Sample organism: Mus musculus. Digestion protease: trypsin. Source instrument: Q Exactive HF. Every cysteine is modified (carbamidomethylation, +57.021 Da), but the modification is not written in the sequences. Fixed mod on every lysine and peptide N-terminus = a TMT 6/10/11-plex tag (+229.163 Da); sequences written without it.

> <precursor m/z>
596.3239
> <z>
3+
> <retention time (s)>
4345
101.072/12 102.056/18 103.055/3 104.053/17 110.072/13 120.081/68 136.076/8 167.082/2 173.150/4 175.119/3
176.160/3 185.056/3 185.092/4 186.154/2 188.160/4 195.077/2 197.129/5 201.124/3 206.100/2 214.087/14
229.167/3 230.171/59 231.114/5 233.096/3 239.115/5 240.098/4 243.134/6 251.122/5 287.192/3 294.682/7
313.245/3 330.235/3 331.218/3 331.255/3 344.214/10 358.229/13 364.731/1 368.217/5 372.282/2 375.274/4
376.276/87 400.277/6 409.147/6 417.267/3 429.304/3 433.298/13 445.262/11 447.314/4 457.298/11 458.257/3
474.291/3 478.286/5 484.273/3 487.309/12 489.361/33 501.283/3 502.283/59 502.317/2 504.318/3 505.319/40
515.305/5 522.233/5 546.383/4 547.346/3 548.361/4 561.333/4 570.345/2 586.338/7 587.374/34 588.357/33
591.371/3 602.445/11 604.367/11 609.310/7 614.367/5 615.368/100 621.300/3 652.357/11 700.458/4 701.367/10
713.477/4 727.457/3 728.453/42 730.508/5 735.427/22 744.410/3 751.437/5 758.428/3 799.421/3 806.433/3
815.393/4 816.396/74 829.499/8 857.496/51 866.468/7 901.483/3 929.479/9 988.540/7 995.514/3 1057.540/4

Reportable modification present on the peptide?
Yes, it bears oxidation on M9.

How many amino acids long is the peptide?
Residues: 11.

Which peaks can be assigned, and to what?
- 615.368: b4
- 376.276: y1
- 120.081: imm(F)
- 502.283: b3
- 230.171: cleaved tag
- 857.496: b6
- 728.453: b5
- 505.319: y2
- 587.374: a4
- 588.357: y3-64
- 735.427: y4-64
- 102.056: imm(E)
- 104.053: imm(M)
- 487.309: y2-18
- 445.262: b2
- 652.357: y3
- 344.214: b1
- 829.499: a6
- 866.468: y5-64
- 988.540: b7
- 243.134: int. IE
- 700.458: a5
- 799.421: y4
- 417.267: a2
- 995.514: y6-64
- 484.273: b3-18
- 474.291: a3

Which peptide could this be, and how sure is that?
NTGIIEMFM[Oxidation]EK - 99%